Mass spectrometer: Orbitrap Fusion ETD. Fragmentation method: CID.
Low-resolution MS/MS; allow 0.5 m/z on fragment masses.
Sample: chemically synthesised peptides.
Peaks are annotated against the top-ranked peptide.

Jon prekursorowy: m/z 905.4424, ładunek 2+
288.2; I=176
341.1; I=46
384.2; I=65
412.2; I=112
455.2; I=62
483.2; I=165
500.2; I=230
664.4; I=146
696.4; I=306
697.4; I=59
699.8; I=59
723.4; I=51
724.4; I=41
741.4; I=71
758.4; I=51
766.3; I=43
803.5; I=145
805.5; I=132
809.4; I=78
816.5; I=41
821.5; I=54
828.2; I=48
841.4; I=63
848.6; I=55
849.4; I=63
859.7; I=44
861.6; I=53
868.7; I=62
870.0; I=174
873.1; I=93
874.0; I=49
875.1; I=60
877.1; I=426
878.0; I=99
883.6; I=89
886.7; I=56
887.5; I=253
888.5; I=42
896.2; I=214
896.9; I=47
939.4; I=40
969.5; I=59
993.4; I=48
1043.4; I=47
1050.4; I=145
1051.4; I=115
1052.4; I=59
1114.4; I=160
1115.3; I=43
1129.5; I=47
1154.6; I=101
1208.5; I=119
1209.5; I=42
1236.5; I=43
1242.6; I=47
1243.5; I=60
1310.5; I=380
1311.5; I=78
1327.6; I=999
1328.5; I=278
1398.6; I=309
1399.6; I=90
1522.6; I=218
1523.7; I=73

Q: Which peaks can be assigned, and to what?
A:
* 288.2 = y2
* 500.2 = y4
* 696.4 = y6
* 809.4 = y7
* 969.5 = y8
* 1129.5 = y9
* 1327.6 = y11
* 664.4 = y11^2+
* 1398.6 = y12
* 699.8 = y12^2+
* 821.5 = y14^2+
* 870.0 = y15^2+
* 412.2 = b4
* 841.4 = b8
* 1114.4 = b10
* 1310.5 = b12
* 1522.6 = b14
* 384.2 = a4
* 455.2 = a5
* 483.2 = b5 or y4-NH3
* 896.2 = parent-H2O^2+
* 697.4 = y6 13C
* 1115.3 = b10 13C
* 1311.5 = b12 13C
* 1328.5 = y11 13C
* 1399.6 = y12 13C
* 1523.7 = b14 13C

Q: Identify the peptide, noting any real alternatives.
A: APGWAPTC[Carbamidomethyl]C[Carbamidomethyl]LPVPDLR
Confidence: very strong

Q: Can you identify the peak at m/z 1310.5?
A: m/z 1310.5 is identified as b12, representing the first 12 residues (APGWAPTCCLPV), charge 1+.

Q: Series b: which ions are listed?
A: b4, b8, b10, b12 and b14.

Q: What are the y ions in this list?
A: y2, y4, y6, y7, y8, y9, y11, y12, y14 and y15.